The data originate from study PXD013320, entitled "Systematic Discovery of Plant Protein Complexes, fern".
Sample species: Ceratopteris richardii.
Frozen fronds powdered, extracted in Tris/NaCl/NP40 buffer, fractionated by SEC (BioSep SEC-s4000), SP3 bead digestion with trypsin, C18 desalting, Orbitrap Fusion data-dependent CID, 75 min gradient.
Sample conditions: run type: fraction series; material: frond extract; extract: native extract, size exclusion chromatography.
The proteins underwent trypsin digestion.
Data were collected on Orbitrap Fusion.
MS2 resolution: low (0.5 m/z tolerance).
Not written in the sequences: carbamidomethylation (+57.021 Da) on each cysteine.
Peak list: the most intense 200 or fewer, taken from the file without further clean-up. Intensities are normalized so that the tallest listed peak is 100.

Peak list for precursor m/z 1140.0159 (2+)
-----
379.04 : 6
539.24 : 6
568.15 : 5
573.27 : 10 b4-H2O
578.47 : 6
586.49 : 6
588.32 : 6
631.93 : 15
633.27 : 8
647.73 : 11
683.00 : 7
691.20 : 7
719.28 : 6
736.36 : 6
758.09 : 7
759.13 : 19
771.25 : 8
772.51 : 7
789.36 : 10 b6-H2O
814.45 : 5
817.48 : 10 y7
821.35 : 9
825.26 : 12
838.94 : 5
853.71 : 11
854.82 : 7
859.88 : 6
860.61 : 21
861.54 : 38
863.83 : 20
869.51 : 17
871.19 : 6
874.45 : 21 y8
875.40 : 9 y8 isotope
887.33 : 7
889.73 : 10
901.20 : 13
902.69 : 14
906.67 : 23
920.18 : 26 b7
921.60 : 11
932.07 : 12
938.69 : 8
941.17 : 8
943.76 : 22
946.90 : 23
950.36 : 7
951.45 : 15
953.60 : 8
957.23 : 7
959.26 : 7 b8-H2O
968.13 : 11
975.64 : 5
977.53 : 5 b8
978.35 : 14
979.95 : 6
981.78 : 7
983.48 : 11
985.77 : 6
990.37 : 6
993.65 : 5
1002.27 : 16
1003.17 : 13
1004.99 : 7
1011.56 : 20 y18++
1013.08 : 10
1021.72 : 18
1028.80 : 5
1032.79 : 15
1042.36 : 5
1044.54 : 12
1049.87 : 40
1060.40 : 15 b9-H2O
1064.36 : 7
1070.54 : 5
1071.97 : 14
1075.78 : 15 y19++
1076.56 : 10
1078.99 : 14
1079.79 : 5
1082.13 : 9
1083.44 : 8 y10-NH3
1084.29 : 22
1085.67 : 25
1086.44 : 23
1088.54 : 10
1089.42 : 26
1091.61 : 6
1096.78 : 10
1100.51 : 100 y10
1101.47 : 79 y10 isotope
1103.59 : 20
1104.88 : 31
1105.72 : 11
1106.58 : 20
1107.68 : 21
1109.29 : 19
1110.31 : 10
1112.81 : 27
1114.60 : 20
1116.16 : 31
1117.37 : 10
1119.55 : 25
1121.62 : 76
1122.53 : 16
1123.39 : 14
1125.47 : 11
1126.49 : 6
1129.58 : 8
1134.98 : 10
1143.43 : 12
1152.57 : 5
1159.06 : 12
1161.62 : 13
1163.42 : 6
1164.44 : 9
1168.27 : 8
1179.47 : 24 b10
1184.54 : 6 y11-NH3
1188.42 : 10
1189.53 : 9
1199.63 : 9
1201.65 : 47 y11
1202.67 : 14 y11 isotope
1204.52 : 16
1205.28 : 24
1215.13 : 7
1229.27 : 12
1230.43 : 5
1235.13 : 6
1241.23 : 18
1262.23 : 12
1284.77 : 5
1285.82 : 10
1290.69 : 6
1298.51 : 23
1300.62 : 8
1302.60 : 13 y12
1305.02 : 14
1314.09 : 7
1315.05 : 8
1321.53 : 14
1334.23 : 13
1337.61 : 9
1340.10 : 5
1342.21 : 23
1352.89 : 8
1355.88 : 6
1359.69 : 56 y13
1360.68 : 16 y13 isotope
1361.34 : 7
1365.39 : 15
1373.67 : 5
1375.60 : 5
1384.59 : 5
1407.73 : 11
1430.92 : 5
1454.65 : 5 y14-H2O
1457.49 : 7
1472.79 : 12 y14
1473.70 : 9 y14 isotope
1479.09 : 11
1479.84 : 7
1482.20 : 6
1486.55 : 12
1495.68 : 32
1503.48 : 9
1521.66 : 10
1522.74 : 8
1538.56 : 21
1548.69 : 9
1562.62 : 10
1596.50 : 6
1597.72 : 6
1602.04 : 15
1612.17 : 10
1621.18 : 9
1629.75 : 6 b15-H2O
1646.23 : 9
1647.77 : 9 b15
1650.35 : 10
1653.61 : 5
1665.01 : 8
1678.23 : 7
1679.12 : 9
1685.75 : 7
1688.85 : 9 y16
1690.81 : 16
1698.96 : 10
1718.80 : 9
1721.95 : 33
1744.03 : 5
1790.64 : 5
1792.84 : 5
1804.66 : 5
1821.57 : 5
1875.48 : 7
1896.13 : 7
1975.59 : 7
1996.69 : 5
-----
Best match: EQWM(ox)SELGTTPEGNADLTQR, 0.99
Modified residues: oxidation on M4; Formula: C94H147N27O37S; Monoisotopic mass: 2278.0172 Da; Mass error: +0.0 ppm; Matched intensity: 22%; Measured neutral mass: 2278.017 Da; Order not fixed by the main ion series: W3-M4, S5-E6, P11-E12, N14-A15, D16-R20